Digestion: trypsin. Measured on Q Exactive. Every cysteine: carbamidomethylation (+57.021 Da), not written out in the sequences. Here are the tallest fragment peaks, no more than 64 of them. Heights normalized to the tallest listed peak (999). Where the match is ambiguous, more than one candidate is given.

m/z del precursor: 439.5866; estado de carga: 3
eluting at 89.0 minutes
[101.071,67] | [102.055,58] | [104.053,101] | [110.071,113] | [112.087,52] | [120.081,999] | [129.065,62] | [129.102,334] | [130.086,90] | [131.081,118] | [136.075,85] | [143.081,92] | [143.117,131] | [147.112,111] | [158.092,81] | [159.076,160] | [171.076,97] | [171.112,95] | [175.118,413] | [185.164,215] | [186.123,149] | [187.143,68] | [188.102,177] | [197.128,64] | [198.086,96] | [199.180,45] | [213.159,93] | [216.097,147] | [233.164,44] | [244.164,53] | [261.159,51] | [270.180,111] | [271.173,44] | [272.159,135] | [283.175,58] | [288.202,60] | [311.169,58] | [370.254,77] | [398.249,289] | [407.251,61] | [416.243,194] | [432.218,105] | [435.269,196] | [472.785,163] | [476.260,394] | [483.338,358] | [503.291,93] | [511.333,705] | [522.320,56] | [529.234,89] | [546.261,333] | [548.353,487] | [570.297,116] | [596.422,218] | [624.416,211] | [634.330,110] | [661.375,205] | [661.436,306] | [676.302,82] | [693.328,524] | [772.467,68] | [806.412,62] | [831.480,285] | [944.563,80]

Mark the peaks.
imm(Q)	101.071
imm(E)	102.055
imm(R-NH3)	112.087
imm(F)	120.081
y1-NH3	158.092
y1	175.118
a4	370.254
b4	398.249
y3	432.218
a5	483.338
b5	511.333
y4-NH3	529.234
y4	546.261
a6	596.422
b6	624.416
y5-NH3	676.302
y5	693.328
y6	806.412

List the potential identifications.
RGLALIFNQER
Probability: 0.99

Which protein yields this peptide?
Caspase-6 (CASP6, A0A671WSW7), residues 68 to 78.

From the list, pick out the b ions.
b4, b5 and b6.

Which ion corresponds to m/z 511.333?
m/z 511.333: b5, the first 5 residues (RGLAL), charge 1+.

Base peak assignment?
Peak at m/z 120.081, assigned imm(F): the immonium ion of phenylalanine.